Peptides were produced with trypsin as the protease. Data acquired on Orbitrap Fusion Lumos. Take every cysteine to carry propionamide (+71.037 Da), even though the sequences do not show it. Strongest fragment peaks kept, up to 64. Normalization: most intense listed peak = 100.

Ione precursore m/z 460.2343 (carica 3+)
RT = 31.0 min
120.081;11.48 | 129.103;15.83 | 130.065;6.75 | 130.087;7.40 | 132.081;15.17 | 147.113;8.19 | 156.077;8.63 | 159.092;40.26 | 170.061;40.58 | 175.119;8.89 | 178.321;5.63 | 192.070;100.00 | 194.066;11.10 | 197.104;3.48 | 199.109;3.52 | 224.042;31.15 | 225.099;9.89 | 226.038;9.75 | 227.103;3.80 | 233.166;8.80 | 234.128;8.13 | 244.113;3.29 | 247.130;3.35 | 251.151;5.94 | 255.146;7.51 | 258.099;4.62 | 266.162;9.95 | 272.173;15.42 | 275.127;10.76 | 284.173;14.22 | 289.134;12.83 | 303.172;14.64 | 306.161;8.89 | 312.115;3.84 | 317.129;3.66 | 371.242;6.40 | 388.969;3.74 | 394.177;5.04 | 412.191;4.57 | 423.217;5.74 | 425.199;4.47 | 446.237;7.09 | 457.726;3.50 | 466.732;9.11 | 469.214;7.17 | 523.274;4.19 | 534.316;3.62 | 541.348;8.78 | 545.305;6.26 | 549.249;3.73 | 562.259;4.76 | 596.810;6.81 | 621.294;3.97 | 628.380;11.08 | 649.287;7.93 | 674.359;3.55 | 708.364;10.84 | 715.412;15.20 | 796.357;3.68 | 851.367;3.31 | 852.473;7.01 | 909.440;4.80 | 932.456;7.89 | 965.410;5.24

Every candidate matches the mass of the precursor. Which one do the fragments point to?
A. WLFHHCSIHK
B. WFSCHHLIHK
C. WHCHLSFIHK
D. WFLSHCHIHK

Select D (WFLSHCHIHK).

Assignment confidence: almost certain
Ion assignments:
120.081	immonium F
129.103	y1-H2O
130.087	y1-NH3
147.113	y1
159.092	immonium W
266.162	y2-H2O
284.173	y2
306.161	a2
423.217	y6++
425.199	internal CHI
457.726	y7-H2O++
466.732	y7++
523.274	y8++
534.316	y4
562.259	internal HCHI
596.810	y9++
708.364	y5
932.456	y7